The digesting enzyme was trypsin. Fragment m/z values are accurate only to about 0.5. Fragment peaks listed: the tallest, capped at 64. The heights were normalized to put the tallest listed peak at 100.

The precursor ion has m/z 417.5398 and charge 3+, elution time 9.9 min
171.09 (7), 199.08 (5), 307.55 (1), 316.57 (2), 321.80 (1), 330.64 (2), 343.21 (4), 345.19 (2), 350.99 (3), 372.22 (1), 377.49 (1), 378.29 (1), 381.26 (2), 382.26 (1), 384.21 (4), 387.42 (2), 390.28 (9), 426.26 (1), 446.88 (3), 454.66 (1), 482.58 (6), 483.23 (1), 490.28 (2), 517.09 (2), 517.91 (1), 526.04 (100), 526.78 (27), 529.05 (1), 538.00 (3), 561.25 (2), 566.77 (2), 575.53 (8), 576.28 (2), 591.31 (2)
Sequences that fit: {"GTQHHVTM[Oxidation]PAR": 0.90}
PTMs: oxidation on M8
Chemical formula: C51H83N19O16S
Backbone bonds with an ion: 3 of 10
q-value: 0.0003
Observed mass: 1249.598 Da
Fragment annotation: 343.21 = y3, 381.26 = b7 2+, 591.31 = y5